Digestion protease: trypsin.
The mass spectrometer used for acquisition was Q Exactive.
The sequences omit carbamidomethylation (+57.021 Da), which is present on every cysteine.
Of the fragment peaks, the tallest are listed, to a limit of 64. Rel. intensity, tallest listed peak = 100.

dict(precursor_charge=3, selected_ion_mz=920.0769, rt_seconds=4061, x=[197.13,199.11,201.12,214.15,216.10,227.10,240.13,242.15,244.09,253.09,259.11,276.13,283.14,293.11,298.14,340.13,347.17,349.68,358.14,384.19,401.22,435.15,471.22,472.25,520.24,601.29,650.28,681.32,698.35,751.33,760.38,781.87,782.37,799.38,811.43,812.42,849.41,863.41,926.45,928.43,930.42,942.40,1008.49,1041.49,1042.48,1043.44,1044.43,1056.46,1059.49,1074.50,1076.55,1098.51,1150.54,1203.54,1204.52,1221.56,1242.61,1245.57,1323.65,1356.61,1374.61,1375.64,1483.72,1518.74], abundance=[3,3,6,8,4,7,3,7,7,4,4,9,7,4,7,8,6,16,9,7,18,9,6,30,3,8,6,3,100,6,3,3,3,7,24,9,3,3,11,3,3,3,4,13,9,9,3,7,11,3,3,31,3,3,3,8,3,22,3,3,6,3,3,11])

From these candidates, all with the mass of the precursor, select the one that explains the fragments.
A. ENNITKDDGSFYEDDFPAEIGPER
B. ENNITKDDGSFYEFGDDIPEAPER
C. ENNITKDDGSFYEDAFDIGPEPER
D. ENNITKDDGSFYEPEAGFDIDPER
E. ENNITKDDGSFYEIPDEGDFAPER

B - ENNITKDDGSFYEFGDDIPEAPER.

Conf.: confident
Assignments: 199.11: int PE-CO, 216.10: a2, 227.10: int PE, 244.09: b2, 293.11: int YE, 298.14: int PEA, 340.13: b3-H2O, 349.68: y6++, 358.14: b3, 384.19: y3-NH3, 401.22: y3, 435.15: int FGDD, 471.22: b4, 472.25: y4, 601.29: y5, 681.32: y6-NH3, 698.35: y6, 811.43: y7, 926.45: y8, 930.42: b8, 1041.49: y9, 1056.46: b10-H2O, 1098.51: y10, 1203.54: b11-H2O, 1204.52: b11-NH3, 1221.56: b11, 1245.57: y11, 1356.61: y12-H2O, 1374.61: y12